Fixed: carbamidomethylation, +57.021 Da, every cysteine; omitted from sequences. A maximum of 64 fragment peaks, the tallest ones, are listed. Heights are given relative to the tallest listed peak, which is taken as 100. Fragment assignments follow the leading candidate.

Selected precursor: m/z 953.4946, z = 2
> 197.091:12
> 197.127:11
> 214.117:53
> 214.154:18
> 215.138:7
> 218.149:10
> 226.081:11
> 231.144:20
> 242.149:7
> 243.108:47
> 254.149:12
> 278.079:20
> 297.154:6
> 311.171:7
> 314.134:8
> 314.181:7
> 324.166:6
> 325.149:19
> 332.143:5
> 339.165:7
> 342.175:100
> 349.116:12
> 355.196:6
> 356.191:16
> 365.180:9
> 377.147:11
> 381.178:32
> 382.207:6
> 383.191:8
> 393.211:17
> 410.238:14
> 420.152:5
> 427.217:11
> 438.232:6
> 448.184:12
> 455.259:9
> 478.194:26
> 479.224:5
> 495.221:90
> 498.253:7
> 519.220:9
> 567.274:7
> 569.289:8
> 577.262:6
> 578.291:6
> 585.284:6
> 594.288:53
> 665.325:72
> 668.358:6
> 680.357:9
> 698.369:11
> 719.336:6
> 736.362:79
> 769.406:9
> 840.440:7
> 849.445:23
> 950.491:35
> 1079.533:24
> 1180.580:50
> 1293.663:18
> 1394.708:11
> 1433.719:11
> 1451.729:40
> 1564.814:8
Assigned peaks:
ion	m/z
y(2)	218.149
y(3)	381.178
y(4)	495.221
y(5)	594.288
y(6)	665.325
y(7)	736.362
y(8)	849.445
y(9)	950.491
y(10)	1079.533
y(11)	1180.580
y(12)	1293.663
y(13)	1394.708
y(14)	1451.729
y(15)	1564.814
b(2)	214.117
b(3)	342.175
b(4)	455.259
y(4)-NH3	478.194
y(5)-NH3	577.262
y(7)-NH3	719.336
y(14)-H2O	1433.719
b(2)-NH3	197.091
b(3)-H2O	324.166
b(3)-NH3	325.149
b(4)-NH3	438.232
a(3)	314.181
internal TL-H2O	197.127
internal QI-CO	214.154
internal TL	215.138
internal QI	242.149
internal NQ	243.108
internal NM(+31.99)	278.079
internal TET-H2O	314.134
internal TET	332.143
internal NM(+31.99)A	349.116
internal NQI	356.191
internal VNM(+31.99)	377.147
internal AVNM(+31.99)	448.184
Peptide call: VNQIGTLTETIAAVNM(+31.99)AK
P(correct): 90%
Elemental formula: C80H140N22O29S | Precursor mass error: -6.9 ppm | Share of listed intensity explained: 81% | Bonds covered: 15 of 17 | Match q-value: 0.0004 | From protein: Enolase (eno, A5FN12) | Position in protein: 342-359 | Organism: Flavobacterium johnsoniae | Measured neutral mass: 1904.975 Da

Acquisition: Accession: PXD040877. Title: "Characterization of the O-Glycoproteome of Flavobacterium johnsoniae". Species of origin: Flavobacterium johnsoniae UW101. Sample details: strain: UW101; material: soluble fraction; extract: SDS-PAGE gel bands, trypsin digest. The peptides result from digestion with trypsin. Measurements were performed with Orbitrap Fusion Lumos as the instrument.